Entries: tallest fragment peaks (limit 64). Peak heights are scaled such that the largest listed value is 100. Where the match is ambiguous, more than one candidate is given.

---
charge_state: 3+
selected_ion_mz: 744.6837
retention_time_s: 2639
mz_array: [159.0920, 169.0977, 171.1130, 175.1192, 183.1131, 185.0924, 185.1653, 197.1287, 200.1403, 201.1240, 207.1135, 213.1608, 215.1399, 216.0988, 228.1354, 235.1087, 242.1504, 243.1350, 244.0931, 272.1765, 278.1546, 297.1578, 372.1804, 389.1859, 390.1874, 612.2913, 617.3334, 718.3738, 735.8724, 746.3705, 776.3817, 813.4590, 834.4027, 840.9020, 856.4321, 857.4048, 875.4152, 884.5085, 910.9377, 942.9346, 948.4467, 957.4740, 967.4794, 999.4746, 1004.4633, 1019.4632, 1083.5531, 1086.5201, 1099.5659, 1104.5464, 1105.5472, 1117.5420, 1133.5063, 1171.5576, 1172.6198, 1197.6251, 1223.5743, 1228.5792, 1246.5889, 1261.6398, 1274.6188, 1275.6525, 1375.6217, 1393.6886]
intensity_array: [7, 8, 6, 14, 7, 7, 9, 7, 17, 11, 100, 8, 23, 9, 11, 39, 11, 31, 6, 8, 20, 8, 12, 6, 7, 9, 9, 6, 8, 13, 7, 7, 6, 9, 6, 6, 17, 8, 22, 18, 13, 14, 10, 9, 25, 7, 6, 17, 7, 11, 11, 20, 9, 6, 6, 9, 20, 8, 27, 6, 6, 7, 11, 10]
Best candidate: SFIGM[Oxidation]ESAGIHETTYNSIMK (0.50); SFLGM[Oxidation]ESAGIHETTYNSIMK (0.50)
Measured neutral mass: 2231.029 Da
Assignments, taking the likeliest candidate:
a2+ 207.1135
b2+ 235.1087
y17-CH4SO++ 910.9377
y2+ 278.1546
y10+ 1223.5743
y17++ 942.9346
y9+ 1086.5201
y8+ 957.4740
internal AGI 242.1504
y12+ 1393.6886
y18-CH4SO++ 967.4794
y10++ 612.2913
internal SAG 216.0988
y15++ 840.9020
y18++ 999.4746
y14++ 776.3817
y7+ 856.4321

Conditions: Experimental condition: organism: Pseudodiploria clivosa; material: coral nubbin (tissue with skeleton). For digestion, trypsin was used. Mass spectrometer: Orbitrap Fusion Lumos.